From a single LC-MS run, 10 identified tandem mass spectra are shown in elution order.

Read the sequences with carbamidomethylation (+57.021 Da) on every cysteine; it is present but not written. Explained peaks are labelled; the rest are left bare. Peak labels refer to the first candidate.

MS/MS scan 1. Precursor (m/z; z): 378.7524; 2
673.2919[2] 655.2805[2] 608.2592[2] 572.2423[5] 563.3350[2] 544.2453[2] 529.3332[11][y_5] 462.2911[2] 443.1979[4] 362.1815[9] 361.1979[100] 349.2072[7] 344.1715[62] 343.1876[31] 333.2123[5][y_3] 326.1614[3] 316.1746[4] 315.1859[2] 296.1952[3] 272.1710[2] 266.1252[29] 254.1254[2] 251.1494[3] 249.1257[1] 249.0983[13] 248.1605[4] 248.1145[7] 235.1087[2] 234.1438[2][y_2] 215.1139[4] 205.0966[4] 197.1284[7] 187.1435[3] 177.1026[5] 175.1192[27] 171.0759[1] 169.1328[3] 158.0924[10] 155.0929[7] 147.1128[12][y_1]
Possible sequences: {"VKPVVSK": "probable"}
Mass error: -0.4 ppm | Bond coverage: 4 of 6 | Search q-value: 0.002 | From protein: Fatty acid desaturase 6 (Fads6, D3ZEE9) | Protein positions: 294-300
Further peaks fit a co-eluting peptide: NRDGETLTTK (3+), giving y_2 248.1605; y_3 349.2072; b_4 443.1979; y_4 462.2911; b_5 572.2423; b_6 673.2919

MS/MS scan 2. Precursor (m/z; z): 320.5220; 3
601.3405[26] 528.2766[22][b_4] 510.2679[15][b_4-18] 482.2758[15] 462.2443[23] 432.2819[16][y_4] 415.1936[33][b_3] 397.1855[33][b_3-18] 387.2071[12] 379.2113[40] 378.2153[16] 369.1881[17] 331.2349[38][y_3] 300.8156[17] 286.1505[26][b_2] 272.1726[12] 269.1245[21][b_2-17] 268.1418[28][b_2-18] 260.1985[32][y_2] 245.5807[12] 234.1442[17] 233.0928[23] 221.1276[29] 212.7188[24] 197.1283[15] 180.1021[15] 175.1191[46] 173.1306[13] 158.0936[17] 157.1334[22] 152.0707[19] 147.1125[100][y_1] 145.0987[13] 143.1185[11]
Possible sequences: {"ERELTALK": "secure"}
Mass error: -0.6 ppm | Bond coverage: 6 of 7 | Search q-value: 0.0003

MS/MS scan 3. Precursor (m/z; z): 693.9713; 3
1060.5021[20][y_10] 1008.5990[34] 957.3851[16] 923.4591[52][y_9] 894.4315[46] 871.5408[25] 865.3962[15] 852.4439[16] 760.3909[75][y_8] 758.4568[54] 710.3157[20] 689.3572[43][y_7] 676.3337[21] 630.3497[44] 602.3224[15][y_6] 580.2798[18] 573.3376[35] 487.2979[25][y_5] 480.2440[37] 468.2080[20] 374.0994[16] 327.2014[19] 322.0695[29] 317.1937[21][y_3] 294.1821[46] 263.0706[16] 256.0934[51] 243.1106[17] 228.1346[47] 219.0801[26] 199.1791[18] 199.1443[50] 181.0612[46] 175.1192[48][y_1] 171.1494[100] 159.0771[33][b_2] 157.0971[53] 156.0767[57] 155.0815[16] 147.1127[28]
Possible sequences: {"TGQDM[Oxidation]IENDHYASDAVAAR": "secure"}
Mass error: -2.1 ppm | Bond coverage: 9 of 18 | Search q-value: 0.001 | From protein: Spectrin alpha chain, erythrocytic 1 (Spta1, D4A678) | Protein positions: 641-659

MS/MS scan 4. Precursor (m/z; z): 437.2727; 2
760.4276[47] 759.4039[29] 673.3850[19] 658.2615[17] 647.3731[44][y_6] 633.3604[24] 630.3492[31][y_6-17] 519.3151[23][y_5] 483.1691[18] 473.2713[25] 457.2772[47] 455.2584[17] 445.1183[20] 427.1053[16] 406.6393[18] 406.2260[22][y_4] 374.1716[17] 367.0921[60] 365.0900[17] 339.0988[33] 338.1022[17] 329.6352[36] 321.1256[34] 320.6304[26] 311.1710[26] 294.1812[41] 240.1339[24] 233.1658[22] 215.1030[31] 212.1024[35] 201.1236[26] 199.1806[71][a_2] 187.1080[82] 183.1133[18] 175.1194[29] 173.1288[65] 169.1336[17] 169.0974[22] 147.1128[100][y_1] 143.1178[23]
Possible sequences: {"IIQLTGTK": "secure"}
Mass error: -2.6 ppm | Bond coverage: 4 of 7 | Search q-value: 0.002 | From protein: Aldehyde oxidase 3 (Aox3, Q5QE80) | Protein positions: 37-44

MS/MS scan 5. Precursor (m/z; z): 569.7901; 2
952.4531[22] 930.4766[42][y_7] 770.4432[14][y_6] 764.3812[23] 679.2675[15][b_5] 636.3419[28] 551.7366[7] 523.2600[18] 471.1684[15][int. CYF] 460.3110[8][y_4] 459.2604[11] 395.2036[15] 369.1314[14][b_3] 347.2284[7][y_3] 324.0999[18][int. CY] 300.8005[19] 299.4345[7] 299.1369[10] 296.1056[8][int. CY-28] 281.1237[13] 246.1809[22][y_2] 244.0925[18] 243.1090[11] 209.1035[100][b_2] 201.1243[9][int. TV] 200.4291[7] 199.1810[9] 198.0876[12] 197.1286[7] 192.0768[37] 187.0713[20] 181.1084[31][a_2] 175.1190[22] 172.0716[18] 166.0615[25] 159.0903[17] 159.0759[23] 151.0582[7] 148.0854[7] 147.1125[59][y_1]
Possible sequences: {"AHCYFITVK": "secure"}
Mass error: +1.4 ppm | Bond coverage: 6 of 8 | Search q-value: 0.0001 | From protein: Peroxisomal acyl-coenzyme A oxidase 2 (Acox2, P97562) | Protein positions: 545-553

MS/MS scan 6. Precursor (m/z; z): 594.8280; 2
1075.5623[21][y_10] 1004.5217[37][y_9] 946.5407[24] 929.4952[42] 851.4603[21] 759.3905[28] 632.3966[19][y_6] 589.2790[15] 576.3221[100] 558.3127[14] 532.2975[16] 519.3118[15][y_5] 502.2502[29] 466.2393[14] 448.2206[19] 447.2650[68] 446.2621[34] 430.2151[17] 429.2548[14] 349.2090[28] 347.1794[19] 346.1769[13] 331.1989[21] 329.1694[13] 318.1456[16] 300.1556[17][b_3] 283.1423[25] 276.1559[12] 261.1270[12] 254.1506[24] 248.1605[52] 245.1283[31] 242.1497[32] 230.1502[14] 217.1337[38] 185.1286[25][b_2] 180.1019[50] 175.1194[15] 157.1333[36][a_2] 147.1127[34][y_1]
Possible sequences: {"LADEQLSSVVK": "secure"}
Mass error: +1.4 ppm | Bond coverage: 6 of 10 | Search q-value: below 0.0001
Further peaks fit a co-eluting peptide: IM[Oxidation]GLGLSPEEK (2+), giving b_2 261.1270; y_2 276.1559; b_3 318.1456; y_4 502.2502; y_5 589.2790; y_7 759.3905; y_9 929.4952

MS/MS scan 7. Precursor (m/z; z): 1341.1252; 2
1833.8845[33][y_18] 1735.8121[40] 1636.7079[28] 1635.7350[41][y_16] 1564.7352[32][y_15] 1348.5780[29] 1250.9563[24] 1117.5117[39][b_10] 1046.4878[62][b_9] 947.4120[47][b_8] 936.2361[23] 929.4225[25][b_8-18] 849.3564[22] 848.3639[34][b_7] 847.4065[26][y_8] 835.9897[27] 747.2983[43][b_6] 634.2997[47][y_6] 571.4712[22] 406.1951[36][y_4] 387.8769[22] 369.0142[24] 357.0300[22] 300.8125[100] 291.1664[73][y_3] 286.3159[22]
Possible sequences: {"LHDEDHTVVASNNGPTFNVEVDGSK": "probable"}
Mass error: -0.2 ppm | Bond coverage: 9 of 24 | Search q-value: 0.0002 | From protein: Propionyl-CoA carboxylase alpha chain, mitochondrial (Pcca, P14882) | Protein positions: 574-598

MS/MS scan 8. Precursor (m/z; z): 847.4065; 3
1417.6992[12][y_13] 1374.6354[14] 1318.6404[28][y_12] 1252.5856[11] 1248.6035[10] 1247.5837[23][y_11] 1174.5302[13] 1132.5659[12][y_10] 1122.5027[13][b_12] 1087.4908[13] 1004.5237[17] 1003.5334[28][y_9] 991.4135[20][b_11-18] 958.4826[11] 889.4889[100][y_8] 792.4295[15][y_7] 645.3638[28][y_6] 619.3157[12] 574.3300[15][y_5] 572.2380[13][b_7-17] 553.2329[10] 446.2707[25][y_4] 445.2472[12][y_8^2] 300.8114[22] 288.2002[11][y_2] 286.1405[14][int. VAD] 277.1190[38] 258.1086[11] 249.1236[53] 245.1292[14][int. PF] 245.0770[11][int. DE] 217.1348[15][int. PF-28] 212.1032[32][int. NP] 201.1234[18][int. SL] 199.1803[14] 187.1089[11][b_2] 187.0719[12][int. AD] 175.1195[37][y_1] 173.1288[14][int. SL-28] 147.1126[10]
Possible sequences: {"VSNSGGSM[Oxidation]SVSLVADENPFAQSALR isolated at M+1": "probable"}
Bond coverage: 13 of 24

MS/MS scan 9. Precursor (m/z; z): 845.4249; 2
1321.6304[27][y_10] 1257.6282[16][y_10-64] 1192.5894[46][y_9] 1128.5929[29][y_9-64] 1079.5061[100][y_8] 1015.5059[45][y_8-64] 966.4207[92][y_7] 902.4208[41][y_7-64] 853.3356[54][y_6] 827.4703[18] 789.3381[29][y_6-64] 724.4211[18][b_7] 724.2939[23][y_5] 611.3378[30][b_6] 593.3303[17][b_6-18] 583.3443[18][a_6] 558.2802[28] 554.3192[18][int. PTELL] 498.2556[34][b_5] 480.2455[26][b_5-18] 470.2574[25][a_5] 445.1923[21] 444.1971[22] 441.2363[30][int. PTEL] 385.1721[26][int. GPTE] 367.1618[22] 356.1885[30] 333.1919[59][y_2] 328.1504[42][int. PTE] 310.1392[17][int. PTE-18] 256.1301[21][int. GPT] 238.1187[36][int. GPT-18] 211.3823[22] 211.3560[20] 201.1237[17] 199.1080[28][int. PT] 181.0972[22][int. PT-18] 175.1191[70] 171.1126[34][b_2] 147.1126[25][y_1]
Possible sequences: {"IGPTELLIEM[Oxidation]EDWK": "secure"}
Mass error: +1.3 ppm | Bond coverage: 9 of 13 | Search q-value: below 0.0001 | From protein: Fibrinogen beta chain (Fgb, P14480) | Protein positions: 323-336

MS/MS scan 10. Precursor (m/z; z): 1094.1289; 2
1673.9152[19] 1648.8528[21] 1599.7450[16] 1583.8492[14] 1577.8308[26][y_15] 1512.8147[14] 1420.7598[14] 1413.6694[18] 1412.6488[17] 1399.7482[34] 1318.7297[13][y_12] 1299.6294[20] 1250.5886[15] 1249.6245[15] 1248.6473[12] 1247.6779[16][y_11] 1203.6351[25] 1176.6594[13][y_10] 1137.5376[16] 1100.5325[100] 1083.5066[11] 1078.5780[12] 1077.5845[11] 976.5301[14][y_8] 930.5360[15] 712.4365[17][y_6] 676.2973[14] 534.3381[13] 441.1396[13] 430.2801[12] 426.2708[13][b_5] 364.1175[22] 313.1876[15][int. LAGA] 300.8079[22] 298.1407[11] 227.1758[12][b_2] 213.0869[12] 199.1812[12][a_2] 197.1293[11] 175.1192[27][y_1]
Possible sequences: {"LLAGALAGTTAASLTYPLDLVR": "probable"}
Mass error: +5.6 ppm | Bond coverage: 9 of 21 | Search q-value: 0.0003 | From protein: Mitochondrial coenzyme A transporter SLC25A42 (Slc25a42, P0C546) | Protein positions: 135-156

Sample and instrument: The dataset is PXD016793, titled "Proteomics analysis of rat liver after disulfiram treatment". Sample from Rattus norvegicus. Sample details: strain: Sprague-Dawley; material: liver; treatment: disulfiram; dose: 100 mg/kg body weight; medium: standard diet; time: 12 weeks. Proteins were cut into peptides with trypsin. MS2 spectra: HCD, acquired on Q Exactive.